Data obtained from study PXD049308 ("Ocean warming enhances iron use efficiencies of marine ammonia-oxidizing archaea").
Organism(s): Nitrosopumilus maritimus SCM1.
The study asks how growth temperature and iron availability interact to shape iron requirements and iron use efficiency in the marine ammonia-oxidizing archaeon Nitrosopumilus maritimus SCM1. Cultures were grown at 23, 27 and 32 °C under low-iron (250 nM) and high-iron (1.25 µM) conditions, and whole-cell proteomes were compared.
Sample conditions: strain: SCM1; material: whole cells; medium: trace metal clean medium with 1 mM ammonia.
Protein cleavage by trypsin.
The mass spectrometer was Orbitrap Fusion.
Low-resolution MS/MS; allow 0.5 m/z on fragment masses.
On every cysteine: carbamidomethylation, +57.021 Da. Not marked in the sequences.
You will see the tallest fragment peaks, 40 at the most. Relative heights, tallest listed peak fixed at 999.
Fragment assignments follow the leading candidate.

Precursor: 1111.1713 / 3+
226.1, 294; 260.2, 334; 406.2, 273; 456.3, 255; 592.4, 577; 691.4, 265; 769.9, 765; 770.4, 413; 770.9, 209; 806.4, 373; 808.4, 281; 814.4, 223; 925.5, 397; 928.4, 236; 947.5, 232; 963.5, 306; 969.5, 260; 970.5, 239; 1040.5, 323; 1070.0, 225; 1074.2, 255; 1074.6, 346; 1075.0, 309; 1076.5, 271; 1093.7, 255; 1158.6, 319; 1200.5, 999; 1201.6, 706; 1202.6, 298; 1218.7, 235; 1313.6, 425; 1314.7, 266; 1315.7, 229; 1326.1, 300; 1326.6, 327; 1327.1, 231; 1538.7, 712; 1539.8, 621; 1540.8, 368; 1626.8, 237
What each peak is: 406.2 = y4; 592.4 = y5 +W; 691.4 = y6 +V; 806.4 = y7 +D; 969.5 = y8 +Y; 1040.5 = y9 +A; 1200.5 = y10 +C; 1313.6 = y11 +I; 1538.7 = y13 +PQ; 769.9 = y13(2+); 963.5 = b9; 1076.5 = b10 +I; 1218.7 = b12 +AA; 1201.6 = y10 13C; 1539.8 = y13 13C
Candidates: {"MLAENTSSEIAALNCTSPQICAYDVWDGSK": "90%"}
Error: +2.3 ppm; Matched intensity: 50%; Bonds covered: 12 of 29; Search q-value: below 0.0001; Source protein: Peptidase (Nmar_0973, A9A3D7); Taxon: Nitrosopumilus maritimus; Order not fixed by the main ion series: M1-E9, L13-S17, P18-Q19, D27-K30